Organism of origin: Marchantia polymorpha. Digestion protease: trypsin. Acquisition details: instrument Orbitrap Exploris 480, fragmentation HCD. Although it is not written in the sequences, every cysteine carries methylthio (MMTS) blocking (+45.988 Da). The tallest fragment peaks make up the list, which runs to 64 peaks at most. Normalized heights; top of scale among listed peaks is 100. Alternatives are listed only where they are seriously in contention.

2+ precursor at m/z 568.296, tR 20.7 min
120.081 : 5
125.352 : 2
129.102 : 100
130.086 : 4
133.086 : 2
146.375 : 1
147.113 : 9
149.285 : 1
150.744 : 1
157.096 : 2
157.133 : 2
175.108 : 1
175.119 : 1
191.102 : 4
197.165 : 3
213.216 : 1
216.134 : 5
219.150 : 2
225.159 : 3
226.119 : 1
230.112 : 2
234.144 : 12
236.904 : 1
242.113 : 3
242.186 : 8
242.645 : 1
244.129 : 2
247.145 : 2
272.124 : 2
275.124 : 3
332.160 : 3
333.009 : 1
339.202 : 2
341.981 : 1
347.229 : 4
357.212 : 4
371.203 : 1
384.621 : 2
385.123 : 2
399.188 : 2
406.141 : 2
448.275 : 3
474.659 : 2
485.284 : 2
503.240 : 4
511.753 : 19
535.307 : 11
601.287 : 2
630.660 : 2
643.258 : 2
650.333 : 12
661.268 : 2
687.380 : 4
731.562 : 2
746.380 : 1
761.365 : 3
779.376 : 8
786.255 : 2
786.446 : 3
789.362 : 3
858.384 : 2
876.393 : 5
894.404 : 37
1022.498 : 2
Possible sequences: {"LKDEN(deam)STLSK": "99%"}
Modified residues: deamidation on N5
Matched intensity: 76%
Backbone bonds with an ion: 9 of 9
Neutral mass: 1134.577 Da
Identified fragments:
m/z 129.102: y1-H2O
m/z 894.404: y8
m/z 511.753: y9 2+
m/z 650.333: y6
m/z 234.144: y2
m/z 535.307: y5
m/z 147.113: y1
m/z 242.186: b2
m/z 779.376: y7
m/z 216.134: y2-H2O
m/z 876.393: y8-H2O
m/z 130.086: y1-NH3
m/z 503.240: y9-NH3 2+
m/z 347.229: y3
m/z 357.212: b3
m/z 789.362: b7
m/z 225.159: b2-NH3
m/z 761.365: y7-H2O
m/z 448.275: y4
m/z 244.129: internal-KD
m/z 601.287: b5
m/z 1022.498: y9
m/z 339.202: b3-H2O